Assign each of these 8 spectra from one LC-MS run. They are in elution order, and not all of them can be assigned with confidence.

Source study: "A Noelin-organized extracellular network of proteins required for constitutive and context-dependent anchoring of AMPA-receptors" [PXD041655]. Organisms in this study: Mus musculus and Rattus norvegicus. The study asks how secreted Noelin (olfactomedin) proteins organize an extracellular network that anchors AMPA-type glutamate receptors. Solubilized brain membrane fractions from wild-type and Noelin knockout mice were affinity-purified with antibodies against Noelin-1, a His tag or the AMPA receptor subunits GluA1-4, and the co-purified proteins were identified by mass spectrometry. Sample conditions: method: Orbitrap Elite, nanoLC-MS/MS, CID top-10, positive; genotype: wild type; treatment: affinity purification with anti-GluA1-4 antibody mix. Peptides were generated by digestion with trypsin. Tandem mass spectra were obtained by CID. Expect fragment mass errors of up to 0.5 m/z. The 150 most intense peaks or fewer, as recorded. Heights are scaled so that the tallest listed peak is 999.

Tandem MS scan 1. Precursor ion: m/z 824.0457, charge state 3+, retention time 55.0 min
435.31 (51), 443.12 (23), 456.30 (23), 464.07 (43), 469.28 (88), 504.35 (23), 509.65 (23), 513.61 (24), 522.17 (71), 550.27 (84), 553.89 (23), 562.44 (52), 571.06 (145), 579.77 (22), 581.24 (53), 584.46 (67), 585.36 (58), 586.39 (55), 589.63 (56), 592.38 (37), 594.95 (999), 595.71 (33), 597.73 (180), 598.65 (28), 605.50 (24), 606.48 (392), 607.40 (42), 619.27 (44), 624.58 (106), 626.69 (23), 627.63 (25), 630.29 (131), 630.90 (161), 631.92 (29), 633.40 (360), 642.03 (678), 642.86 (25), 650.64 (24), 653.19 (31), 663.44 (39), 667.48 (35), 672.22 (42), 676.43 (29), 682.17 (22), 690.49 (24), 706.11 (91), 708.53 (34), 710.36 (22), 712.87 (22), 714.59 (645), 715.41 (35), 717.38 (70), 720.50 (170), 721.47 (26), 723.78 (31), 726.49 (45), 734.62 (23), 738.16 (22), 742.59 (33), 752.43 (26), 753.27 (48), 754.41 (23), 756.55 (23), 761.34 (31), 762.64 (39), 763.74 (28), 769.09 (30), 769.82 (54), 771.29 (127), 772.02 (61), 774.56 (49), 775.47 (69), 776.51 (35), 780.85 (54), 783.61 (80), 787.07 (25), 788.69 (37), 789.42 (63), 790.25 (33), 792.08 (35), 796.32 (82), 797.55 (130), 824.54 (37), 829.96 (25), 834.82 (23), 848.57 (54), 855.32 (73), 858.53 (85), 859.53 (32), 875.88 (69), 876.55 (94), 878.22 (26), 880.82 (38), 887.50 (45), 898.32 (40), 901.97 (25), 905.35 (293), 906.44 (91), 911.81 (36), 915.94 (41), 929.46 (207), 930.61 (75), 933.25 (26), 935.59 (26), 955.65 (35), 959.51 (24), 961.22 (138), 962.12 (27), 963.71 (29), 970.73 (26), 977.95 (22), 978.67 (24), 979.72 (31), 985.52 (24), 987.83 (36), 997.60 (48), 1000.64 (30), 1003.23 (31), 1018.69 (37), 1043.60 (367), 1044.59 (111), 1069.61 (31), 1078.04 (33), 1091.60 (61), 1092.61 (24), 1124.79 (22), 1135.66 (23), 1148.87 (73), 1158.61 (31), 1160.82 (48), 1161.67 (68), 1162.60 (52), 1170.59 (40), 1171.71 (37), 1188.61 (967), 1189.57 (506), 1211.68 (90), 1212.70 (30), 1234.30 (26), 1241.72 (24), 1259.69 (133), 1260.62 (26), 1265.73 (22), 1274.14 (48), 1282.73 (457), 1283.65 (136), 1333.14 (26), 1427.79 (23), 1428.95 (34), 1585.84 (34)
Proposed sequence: RGNAGDC[Propionamide]LANPAAPWGQGIDMER
How sure: 0.70
Assignments: {"435.31": "y3", "456.30": "b5", "550.27": "y4", "571.06": "b11++", "594.95": "y10++", "597.73": "b12-H2O++ or b12-NH3++", "606.48": "b12++", "630.29": "y11++", "642.03": "b13++", "663.44": "y5", "714.59": "y13++", "720.50": "y6", "721.47": "y6 13C", "771.29": "y14++", "783.61": "b15++", "858.53": "b8", "859.53": "b8 13C", "905.35": "y8", "906.44": "y8 13C", "929.46": "b9", "930.61": "b9 13C", "961.22": "b19++", "1043.60": "b10", "1044.59": "b10 13C", "1091.60": "y9", "1092.61": "y9 13C", "1188.61": "y10", "1189.57": "y10 13C", "1211.68": "b12", "1212.70": "b12 13C", "1259.69": "y11", "1260.62": "y11 13C", "1282.73": "b13", "1283.65": "b13 13C", "1427.79": "y13"}

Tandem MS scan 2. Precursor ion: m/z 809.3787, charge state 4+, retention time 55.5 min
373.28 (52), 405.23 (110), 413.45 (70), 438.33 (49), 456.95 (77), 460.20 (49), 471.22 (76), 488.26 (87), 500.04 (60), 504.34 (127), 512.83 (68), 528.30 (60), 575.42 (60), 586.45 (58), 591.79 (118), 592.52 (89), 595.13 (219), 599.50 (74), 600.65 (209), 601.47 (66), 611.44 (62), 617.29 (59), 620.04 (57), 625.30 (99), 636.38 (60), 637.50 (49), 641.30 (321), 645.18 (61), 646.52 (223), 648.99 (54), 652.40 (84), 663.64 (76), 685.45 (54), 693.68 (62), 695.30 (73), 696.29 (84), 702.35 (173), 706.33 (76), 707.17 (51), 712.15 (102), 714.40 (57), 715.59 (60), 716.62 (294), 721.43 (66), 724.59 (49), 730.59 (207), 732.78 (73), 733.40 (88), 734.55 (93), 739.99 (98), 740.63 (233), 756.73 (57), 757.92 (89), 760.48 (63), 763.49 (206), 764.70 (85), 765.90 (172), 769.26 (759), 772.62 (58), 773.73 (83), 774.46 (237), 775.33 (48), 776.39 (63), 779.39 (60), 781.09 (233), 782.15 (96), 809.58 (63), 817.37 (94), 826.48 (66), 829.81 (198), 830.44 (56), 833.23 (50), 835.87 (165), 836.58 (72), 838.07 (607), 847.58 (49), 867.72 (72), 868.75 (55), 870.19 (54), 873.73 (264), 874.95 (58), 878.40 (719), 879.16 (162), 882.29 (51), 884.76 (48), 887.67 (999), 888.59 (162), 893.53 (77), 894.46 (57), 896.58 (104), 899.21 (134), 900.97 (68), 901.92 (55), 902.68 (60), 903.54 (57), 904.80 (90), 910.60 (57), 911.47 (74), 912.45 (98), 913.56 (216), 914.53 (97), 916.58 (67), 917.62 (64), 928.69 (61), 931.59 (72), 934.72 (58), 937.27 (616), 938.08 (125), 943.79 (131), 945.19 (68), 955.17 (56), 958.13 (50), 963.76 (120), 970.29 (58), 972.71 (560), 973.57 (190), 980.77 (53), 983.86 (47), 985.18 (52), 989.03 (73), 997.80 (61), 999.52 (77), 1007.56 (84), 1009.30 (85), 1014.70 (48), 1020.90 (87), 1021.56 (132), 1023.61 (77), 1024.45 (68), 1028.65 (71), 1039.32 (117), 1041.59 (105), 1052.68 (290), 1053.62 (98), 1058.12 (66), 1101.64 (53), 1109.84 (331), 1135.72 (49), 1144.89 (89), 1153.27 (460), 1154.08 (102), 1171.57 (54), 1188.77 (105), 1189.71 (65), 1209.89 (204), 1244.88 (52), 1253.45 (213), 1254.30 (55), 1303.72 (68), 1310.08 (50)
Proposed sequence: C[Propionamide]PTDELSLSNC[Carbamidomethyl]AVVNEKDFQSGQHVMVR
How sure: 0.70
Assignments: {"373.28": "b3", "405.23": "y3", "488.26": "b4", "504.34": "y4", "617.29": "b5", "641.30": "y5", "652.40": "y11++", "702.35": "y18+++ or a6", "716.62": "y12++", "769.26": "y6 or y20+++", "781.09": "b14++ or y13++", "817.37": "b7", "826.48": "y7", "838.07": "y14++ or b15++", "873.73": "y23+++", "878.40": "y15-H2O++", "887.67": "y15++", "912.45": "b8-H2O", "913.56": "y8", "914.53": "y8 13C", "937.27": "y16++", "972.71": "y17++", "1041.59": "y9", "1052.68": "y18++", "1109.84": "y19++", "1153.27": "y20++", "1188.77": "y10", "1189.71": "y10 13C", "1209.89": "y21++", "1253.45": "y22++", "1303.72": "y11"}

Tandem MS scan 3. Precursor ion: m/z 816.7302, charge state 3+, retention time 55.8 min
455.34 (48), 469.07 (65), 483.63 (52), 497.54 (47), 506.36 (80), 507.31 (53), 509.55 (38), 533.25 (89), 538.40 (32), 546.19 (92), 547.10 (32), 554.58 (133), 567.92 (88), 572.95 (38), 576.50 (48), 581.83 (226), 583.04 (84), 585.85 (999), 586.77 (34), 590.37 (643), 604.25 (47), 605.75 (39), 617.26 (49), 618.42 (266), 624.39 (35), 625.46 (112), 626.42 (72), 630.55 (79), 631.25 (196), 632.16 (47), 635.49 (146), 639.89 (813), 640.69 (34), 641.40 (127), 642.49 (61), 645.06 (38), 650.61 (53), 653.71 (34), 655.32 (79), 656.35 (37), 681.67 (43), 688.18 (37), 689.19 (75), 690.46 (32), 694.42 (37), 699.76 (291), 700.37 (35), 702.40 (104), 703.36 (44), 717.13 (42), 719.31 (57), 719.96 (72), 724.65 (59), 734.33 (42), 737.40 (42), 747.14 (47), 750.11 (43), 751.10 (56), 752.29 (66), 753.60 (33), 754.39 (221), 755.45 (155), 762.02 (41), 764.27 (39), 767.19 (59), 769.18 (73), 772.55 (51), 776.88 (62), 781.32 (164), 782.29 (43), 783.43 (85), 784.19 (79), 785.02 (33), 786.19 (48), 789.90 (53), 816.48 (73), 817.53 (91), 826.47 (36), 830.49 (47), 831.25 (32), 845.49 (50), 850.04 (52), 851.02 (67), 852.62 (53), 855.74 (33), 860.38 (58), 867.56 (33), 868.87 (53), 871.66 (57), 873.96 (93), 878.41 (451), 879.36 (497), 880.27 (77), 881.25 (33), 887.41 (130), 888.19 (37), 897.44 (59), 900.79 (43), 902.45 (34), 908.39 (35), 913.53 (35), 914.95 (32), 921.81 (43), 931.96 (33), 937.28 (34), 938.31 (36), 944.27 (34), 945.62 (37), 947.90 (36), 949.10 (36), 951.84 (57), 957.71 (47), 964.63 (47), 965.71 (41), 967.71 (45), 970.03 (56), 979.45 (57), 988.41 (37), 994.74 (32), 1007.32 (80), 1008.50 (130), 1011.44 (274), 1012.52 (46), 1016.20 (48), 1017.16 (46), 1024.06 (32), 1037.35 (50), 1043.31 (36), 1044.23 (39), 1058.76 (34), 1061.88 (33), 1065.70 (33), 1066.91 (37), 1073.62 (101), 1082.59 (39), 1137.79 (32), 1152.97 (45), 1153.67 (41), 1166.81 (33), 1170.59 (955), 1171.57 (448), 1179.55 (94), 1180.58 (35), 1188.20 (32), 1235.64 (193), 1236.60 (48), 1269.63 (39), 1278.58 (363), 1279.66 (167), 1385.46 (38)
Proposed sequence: RGNAGD[Dehydrated]C[Carbamidomethyl]LANPAVPWGQGVEIER
How sure: 0.80
Assignments: {"506.36": "b10++", "546.19": "y4", "547.10": "y4 13C", "554.58": "b11++", "585.85": "y10++", "590.37": "b12++", "631.25": "b13-NH3++ or b13-H2O++", "635.49": "y11++", "639.89": "b13++", "702.40": "y6", "703.36": "y6 13C", "781.32": "b15++", "830.49": "y7", "873.96": "b17++", "879.36": "b9-H2O", "880.27": "b9-H2O 13C", "887.41": "y8", "897.44": "b9", "1011.44": "b10", "1012.52": "b10 13C", "1073.62": "y9", "1170.59": "y10", "1171.57": "y10 13C", "1179.55": "b12", "1180.58": "b12 13C", "1269.63": "y11", "1278.58": "b13", "1279.66": "b13 13C"}

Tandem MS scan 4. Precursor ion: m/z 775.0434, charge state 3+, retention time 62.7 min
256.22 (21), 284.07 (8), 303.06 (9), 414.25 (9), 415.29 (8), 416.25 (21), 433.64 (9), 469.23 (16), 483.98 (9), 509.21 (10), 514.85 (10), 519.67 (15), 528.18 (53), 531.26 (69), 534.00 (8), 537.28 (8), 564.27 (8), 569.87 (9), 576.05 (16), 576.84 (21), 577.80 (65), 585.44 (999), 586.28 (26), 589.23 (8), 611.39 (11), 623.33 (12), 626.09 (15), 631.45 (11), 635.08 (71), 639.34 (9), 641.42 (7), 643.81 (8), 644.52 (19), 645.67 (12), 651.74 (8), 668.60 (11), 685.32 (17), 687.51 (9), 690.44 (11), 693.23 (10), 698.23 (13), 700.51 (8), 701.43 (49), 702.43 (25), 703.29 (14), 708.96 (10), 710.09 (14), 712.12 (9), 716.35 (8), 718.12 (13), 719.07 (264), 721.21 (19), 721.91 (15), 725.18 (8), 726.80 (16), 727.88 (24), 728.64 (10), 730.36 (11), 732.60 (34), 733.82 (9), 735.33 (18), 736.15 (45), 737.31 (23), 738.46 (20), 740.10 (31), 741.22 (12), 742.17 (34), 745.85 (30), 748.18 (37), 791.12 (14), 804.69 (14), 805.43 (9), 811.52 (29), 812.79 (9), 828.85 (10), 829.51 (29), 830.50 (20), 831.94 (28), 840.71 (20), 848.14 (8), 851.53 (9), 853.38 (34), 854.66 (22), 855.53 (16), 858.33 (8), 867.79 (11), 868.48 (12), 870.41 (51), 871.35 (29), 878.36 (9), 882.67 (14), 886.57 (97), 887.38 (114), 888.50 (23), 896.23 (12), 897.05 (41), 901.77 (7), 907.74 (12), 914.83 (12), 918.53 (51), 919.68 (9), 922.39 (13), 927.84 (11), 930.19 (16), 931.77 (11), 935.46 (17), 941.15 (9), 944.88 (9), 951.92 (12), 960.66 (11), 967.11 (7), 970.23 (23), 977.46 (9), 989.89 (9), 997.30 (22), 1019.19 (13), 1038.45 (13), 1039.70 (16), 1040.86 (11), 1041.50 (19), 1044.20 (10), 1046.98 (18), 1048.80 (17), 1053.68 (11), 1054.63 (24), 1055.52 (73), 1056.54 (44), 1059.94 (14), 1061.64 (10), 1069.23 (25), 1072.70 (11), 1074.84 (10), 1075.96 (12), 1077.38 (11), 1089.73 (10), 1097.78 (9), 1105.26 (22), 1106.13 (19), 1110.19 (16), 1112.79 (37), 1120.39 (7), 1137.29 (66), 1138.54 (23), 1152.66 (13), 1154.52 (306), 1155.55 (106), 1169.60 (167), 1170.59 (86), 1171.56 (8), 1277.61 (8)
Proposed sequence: GNAGDC[Propionamide]LANPAVPWGQGIDIQR
How sure: 0.60
Assignments: {"416.25": "y3", "531.26": "y4", "577.80": "b12++", "585.44": "y10++", "635.08": "y11++", "701.43": "y6", "719.07": "y13++", "829.51": "y7", "830.50": "y7 13C", "870.41": "b9-NH3", "871.35": "b9-NH3 13C", "886.57": "y8", "887.38": "b9", "888.50": "b9 13C", "897.05": "b18++", "1054.63": "y9-H2O", "1154.52": "b12", "1155.55": "b12 13C", "1169.60": "y10", "1170.59": "y10 13C"}

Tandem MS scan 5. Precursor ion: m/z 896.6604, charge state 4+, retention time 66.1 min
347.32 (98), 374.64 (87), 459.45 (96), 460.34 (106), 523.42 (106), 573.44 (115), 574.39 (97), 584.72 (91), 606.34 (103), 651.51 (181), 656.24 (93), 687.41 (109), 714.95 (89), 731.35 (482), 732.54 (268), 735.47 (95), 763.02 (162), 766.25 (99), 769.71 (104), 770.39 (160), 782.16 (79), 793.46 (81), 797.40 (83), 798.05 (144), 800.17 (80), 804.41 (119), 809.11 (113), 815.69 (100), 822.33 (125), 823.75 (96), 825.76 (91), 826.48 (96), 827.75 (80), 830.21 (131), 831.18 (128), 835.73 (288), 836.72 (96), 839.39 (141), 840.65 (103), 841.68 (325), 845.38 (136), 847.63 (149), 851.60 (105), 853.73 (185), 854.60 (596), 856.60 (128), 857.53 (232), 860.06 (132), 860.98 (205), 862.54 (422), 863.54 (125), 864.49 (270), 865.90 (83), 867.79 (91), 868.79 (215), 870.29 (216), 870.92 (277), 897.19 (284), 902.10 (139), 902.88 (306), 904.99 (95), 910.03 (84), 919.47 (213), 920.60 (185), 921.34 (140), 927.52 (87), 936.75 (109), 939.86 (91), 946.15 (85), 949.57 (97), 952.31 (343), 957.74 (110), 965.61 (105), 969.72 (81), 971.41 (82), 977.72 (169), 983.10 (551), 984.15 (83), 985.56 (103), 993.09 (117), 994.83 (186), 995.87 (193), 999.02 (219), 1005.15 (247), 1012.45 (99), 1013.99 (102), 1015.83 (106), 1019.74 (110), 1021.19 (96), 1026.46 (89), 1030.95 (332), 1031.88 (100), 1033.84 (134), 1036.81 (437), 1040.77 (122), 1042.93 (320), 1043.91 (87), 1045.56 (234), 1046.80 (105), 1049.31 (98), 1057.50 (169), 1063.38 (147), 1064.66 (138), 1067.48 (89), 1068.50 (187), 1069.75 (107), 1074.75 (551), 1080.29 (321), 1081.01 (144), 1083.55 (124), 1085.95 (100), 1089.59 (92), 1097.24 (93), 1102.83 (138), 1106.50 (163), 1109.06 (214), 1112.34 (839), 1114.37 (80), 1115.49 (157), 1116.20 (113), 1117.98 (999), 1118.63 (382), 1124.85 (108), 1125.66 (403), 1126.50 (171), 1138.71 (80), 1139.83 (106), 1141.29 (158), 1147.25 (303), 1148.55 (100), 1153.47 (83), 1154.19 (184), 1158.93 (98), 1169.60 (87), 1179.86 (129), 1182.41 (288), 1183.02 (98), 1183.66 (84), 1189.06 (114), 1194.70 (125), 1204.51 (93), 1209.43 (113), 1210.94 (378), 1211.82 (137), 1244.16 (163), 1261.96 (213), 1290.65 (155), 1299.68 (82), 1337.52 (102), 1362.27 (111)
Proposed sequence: KEC[Carbamidomethyl]ENC[Carbamidomethyl]DC[Carbamidomethyl]LQGFQLTHS[Formyl]LGGGTGSGMGTLLISK
How sure: 0.55
Could also be: KEC[Carbamidomethyl]ENC[Carbamidomethyl]DC[Carbamidomethyl]LQGFQLT[Formyl]HSLGGGTGSGMGTLLISK, probability 0.25
Assignments for the leading candidate: {"347.32": "y3", "460.34": "y4", "573.44": "y5", "731.35": "y7", "732.54": "y7 13C", "782.16": "y17++", "862.54": "y8", "863.54": "y8 13C", "919.47": "y9", "1153.47": "b19++", "1209.43": "b9", "1210.94": "b21++", "1337.52": "b10"}

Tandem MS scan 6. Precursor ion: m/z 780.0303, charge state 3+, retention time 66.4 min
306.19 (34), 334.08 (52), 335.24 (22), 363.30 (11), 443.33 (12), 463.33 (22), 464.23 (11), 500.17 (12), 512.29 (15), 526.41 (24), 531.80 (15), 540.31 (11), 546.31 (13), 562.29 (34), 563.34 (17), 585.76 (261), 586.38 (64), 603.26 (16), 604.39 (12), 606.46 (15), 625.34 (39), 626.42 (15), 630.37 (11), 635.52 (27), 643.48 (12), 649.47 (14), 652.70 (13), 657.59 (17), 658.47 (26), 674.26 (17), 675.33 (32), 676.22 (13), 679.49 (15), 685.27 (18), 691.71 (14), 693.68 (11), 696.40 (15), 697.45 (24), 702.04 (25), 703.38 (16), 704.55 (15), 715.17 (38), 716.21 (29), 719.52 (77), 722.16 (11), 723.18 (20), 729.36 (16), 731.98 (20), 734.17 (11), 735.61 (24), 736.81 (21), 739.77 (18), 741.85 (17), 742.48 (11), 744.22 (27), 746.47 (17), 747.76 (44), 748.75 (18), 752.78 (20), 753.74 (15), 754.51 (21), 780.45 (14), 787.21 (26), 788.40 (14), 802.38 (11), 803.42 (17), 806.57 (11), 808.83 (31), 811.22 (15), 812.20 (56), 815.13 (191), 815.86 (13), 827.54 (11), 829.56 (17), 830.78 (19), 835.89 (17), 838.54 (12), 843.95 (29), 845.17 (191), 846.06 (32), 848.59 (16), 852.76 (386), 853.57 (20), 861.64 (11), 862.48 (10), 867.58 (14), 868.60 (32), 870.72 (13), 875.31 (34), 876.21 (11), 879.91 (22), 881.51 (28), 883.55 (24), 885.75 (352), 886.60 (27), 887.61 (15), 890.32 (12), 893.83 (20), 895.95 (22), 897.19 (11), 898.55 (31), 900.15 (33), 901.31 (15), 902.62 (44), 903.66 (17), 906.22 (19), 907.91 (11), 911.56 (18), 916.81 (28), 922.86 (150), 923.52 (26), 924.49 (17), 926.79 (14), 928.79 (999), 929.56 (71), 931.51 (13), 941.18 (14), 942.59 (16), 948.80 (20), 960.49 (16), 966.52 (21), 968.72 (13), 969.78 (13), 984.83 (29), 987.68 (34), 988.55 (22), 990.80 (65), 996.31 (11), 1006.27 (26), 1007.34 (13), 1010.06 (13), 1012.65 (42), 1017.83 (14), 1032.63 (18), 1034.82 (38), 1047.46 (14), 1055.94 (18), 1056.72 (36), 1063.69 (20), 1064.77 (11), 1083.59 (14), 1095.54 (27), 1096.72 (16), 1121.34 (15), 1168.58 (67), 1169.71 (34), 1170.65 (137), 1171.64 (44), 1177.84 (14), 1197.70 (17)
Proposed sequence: [Formyl]-GNAGDC[Carbamidomethyl]LANPAVPWGQGVEIER
How sure: 0.90
Assignments: {"585.76": "y10++", "635.52": "y11++", "719.52": "y13++", "787.21": "b8", "788.40": "b8 13C", "868.60": "y16++", "1168.58": "b12", "1169.71": "b12 13C", "1170.65": "y10", "1171.64": "y10 13C"}

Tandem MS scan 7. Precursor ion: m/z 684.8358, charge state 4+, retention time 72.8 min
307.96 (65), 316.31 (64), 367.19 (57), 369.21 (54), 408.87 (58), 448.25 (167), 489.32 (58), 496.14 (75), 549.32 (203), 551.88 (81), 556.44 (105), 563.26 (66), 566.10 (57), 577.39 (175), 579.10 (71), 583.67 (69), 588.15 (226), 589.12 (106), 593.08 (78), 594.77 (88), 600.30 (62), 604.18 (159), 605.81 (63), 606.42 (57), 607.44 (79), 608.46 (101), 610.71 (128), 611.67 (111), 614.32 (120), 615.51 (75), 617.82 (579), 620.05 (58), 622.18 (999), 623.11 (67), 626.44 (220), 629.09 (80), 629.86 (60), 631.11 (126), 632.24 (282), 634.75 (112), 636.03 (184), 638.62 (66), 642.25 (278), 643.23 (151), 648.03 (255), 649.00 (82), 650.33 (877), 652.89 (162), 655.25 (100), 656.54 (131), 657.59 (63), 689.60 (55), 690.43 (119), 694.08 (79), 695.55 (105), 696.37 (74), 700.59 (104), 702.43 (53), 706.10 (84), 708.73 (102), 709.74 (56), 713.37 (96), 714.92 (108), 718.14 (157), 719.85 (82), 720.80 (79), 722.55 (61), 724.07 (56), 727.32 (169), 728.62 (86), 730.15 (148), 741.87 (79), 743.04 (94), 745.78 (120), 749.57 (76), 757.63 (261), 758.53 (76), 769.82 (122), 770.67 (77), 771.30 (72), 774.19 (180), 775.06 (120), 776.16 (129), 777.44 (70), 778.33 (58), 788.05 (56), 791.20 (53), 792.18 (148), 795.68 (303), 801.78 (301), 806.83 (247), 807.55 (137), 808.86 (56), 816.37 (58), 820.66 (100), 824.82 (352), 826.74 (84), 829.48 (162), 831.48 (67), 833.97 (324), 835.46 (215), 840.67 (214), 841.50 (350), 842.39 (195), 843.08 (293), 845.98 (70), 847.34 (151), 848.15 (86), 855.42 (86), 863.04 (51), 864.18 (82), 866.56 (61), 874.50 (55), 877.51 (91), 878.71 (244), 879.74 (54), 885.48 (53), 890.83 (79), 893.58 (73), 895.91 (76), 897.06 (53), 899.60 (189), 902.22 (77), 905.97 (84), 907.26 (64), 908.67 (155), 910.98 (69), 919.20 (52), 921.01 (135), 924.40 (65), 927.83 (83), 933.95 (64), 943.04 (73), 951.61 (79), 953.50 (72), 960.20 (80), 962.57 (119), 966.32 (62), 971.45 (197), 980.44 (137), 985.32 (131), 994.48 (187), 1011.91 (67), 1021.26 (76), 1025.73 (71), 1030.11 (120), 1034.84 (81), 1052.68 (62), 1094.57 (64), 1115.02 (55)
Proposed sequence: not identified

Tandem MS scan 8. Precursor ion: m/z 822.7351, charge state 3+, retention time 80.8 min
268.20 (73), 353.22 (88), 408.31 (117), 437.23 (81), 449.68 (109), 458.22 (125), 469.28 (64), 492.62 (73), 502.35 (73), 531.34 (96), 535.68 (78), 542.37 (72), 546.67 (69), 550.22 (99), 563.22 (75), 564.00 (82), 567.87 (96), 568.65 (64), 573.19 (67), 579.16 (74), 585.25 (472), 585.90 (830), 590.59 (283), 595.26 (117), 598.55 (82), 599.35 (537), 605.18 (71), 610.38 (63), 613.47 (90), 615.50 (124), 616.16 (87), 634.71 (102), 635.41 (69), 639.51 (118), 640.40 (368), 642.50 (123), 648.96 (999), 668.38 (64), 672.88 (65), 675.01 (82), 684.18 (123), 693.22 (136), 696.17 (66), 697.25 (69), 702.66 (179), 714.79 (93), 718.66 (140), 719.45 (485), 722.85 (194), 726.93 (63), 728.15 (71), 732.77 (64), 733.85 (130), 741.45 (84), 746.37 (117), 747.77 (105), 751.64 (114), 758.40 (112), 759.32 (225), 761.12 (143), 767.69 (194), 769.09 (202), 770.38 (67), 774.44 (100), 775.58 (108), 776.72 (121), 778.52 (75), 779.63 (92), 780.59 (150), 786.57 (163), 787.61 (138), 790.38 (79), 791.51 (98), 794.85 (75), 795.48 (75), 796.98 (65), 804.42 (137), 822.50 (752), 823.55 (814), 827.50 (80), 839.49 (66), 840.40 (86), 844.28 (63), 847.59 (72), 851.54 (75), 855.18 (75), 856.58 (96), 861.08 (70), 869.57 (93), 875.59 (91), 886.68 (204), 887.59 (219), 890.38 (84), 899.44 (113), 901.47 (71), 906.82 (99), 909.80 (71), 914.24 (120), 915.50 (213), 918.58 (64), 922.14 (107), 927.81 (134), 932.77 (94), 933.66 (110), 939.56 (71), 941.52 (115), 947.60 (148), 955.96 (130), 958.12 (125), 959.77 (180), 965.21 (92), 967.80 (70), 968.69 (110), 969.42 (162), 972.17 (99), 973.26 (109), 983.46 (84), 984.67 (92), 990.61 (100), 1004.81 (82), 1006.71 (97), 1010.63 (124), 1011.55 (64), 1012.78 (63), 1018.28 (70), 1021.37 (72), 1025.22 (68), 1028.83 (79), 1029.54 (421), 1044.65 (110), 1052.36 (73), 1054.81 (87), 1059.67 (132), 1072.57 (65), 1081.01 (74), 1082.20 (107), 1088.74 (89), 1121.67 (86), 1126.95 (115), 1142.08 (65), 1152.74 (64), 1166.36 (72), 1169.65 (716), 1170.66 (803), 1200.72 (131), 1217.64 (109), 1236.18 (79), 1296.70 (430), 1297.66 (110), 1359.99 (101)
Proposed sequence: RGNAGDC[Carbamidomethyl]LANPAVPWGQGVEIER
How sure: 0.65
Assignments: {"564.00": "b11++", "585.90": "y10++", "599.35": "b12++", "635.41": "y11++", "648.96": "b13++", "719.45": "y13++", "776.72": "y14++", "790.38": "b15++", "869.57": "y8-H2O", "887.59": "y8", "915.50": "b9", "1029.54": "b10", "1082.20": "b21++", "1152.74": "y10-H2O", "1170.66": "y10", "1296.70": "b13", "1297.66": "b13 13C"}